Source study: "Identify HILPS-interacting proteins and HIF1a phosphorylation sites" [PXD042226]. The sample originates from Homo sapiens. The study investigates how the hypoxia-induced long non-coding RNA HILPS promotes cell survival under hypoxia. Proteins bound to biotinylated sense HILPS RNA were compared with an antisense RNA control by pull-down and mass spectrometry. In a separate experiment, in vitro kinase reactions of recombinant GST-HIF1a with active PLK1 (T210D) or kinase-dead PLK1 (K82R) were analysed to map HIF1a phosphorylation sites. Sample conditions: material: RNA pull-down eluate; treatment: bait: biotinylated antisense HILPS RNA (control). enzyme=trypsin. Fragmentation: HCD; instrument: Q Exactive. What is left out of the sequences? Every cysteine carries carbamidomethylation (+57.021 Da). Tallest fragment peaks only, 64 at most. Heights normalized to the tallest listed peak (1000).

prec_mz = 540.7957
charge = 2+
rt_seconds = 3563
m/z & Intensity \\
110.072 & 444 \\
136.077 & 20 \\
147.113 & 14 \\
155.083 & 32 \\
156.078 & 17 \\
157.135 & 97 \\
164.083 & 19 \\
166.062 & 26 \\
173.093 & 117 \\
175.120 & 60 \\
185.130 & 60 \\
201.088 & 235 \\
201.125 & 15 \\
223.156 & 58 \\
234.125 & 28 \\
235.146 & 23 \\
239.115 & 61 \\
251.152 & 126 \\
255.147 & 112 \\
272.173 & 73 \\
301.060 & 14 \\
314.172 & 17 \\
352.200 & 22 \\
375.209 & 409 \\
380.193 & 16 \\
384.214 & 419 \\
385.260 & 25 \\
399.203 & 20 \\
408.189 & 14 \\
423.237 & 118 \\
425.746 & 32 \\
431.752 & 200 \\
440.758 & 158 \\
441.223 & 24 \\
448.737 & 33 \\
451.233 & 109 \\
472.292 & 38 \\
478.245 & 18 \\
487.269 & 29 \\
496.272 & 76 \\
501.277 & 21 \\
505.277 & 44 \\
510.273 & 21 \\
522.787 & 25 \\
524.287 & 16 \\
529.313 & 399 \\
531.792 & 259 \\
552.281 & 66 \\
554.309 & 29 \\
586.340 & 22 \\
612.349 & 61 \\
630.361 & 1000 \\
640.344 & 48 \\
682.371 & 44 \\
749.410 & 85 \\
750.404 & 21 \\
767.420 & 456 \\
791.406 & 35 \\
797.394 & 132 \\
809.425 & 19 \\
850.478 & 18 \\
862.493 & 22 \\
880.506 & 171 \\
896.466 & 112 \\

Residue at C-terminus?
R = arginine.

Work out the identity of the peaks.
110.072 [H immonium]; 173.093 [a2]; 175.120 [y1]; 201.088 [b2]; 201.125 [internal SL]; 223.156 [internal LH-CO]; 239.115 [internal HT]; 251.152 [internal LH]; 255.147 [y2-NH3]; 272.173 [y2]; 314.172 [b3]; 352.200 [internal LHT]; 375.209 [y7-H2O(2+)]; 380.193 [internal ELH]; 384.214 [y7(2+)]; 385.260 [y3]; 423.237 [a4]; 431.752 [y8-H2O(2+)]; 440.758 [y8(2+)]; 451.233 [b4]; 472.292 [y4]; 496.272 [y9-H2O(2+)]; 505.277 [y9(2+)]; 524.287 [a5]; 529.313 [y5]; 531.792 [p-H2O(2+)]; 552.281 [b5]; 612.349 [y6-H2O]; 630.361 [y6]; 749.410 [y7-H2O]; 767.420 [y7]; 791.406 [b8-H2O]; 809.425 [b8]; 862.493 [y8-H2O]; 880.506 [y8]

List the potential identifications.
AELHTGSLPR (high)

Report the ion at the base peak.
The identity of the m/z 630.361 peak is y6: the last 6 residues (TGSLPR), charge 1+.